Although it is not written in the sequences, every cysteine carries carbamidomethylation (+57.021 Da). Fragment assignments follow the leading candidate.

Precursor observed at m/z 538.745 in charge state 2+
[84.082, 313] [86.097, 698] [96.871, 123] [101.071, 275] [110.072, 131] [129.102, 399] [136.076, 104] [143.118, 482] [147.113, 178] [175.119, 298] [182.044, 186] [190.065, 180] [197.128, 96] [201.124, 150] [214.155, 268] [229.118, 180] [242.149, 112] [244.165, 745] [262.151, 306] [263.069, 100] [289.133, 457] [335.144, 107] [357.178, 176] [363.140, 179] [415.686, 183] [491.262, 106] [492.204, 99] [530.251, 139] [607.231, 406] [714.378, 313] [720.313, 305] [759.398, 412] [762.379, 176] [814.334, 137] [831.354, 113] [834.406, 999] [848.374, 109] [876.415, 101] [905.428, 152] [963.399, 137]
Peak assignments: 175.119 = y1; 262.151 = y2; 492.204 = y4; 607.231 = y5; 720.313 = y6; 848.374 = y7; 963.399 = y8; 229.118 = b2; 357.178 = b3; 831.354 = y7-NH3; 415.686 = y7-H2O++; 201.124 = a2; 86.097 = imm L/I; 101.071 = imm Q
Suggested sequence: LDQLDDDSR
Confidence: 99%
Modified residues: none
Formula: C42H69N13O20
Monoisotopic mass: 1075.4782 Da
Backbone bonds with an ion: 7 of 8
Observed mass: 1075.475 Da

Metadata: Recorded for this sample: organism: Synechococcus; treatment: cyanophage infection. Proteins were proteolysed with trypsin. The fragmentation method was HCD, and the measurements were made on Q Exactive.